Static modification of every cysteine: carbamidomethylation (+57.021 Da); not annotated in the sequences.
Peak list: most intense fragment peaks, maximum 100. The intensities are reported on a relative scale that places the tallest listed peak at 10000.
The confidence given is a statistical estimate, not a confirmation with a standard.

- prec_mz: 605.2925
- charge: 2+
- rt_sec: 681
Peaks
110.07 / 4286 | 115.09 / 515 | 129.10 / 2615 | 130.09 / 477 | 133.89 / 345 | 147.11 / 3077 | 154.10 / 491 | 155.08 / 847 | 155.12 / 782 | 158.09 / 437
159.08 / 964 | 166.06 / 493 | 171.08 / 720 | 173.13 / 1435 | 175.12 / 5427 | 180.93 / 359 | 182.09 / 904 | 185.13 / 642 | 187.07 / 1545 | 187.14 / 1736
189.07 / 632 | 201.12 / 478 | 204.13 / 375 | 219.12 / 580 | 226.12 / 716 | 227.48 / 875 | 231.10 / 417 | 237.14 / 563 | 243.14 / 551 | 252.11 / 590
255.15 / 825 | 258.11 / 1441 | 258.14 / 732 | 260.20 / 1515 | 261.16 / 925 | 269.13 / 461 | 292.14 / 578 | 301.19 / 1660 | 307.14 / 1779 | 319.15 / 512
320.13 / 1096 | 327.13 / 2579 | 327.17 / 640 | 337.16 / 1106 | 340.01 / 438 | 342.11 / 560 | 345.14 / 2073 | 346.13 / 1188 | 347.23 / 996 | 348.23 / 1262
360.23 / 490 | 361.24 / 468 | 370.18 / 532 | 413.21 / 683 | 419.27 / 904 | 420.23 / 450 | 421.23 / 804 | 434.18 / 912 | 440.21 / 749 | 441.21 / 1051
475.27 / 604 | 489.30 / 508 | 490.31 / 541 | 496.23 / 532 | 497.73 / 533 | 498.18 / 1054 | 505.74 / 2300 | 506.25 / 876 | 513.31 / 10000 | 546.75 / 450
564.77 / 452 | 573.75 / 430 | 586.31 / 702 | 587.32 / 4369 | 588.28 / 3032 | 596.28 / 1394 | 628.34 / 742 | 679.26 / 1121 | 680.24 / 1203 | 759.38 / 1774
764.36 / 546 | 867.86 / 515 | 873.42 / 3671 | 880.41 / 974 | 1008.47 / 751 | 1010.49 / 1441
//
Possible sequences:
* QAHNMDPQLR - 0.99
Mods: none
Theoretical neutral mass: 1208.5720 Da
Mass error: -1.3 ppm
Cleavages seen: 6 of 9
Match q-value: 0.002
From protein: Fatty acid synthase (FASN, Q71SP7)
Protein's organism: Bos taurus
Neutral mass: 1208.570 Da
Order not fixed by the main ion series: Q1-A2, P7-L9
Peak annotations: y(4) (513.31), y(1) (175.12), imm(H) (110.07), y(7) (873.42), y(8) 2+ (505.74), y(6) (759.38), y(8) (1010.49), precursor-H2O 2+ (596.28), b(6)-NH3 (680.24), b(6)-H2O (679.26), b(3) (337.16), b(3)-NH3 (320.13), internal HNMD (498.18), b(4)-NH3 (434.18), b(2)-H2O (182.09), y(5) (628.34), b(3)-H2O (319.15), y(1)-NH3 (158.09)

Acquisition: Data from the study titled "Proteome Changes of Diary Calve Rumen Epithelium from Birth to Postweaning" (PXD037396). This one is from Bos taurus. The sample: strain: Holstein; material: rumen epithelium. Protease for the digest: trypsin. Fragment spectra were generated by HCD and measured on Q Exactive HF.